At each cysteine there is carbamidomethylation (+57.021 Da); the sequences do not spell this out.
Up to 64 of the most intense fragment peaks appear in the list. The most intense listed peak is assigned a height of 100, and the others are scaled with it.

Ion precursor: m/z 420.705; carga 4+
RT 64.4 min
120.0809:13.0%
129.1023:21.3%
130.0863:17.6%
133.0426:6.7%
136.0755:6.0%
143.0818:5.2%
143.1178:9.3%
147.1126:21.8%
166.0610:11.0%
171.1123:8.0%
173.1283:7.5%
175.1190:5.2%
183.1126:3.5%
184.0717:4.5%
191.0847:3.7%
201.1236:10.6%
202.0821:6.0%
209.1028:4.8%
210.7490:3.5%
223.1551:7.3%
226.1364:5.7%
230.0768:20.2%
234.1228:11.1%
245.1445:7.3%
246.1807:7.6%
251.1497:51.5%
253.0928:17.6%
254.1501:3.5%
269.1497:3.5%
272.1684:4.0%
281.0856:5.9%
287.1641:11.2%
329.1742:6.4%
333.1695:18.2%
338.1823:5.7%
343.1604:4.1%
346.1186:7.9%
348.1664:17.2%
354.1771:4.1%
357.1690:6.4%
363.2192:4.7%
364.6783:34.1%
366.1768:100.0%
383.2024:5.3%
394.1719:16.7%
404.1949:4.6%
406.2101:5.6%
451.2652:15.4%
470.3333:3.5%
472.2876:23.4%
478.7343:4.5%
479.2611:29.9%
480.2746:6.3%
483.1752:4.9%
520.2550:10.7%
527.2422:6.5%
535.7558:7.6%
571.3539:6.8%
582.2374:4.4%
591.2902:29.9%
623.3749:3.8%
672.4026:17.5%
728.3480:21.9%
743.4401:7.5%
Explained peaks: 147.1126 (y1), 246.1807 (y2), 406.2101 (y3), 520.2550 (y4), 591.2902 (y5), 728.3480 (y6), 364.6783 (y6 2+), 478.7343 (y8 2+), 535.7558 (y9 2+), 251.1497 (b2), 366.1768 (b3), 479.2611 (b4), 129.1023 (y1-H2O), 130.0863 (y1-NH3), 527.2422 (y9-NH3 2+), 348.1664 (b3-H2O), 223.1551 (a2), 338.1823 (a3), 451.2652 (a4), 202.0821 (int ND-CO), 209.1028 (int HA), 230.0768 (int ND), 253.0928 (int HD), 343.1604 (int NDI), 346.1186 (int ANC), 483.1752 (int HANC), 133.0426 (immonium C(cam))
Putative peptide: LHDIMNDIHANCVK, probability 99%
Modifications: only the fixed ones
Elemental formula: C70H114N22O22S2
Bonds covered: 11 of 13
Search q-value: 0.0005
Observed mass: 1678.791 Da

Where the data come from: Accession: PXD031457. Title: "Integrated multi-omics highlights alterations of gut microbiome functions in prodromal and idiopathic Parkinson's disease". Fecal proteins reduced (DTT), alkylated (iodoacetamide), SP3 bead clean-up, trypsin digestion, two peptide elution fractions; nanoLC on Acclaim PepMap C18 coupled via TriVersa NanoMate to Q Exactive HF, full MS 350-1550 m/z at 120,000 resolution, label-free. Experimental condition: organism: human gut metagenome; material: feces. Cleaved with trypsin. Spectrometer: Q Exactive HF.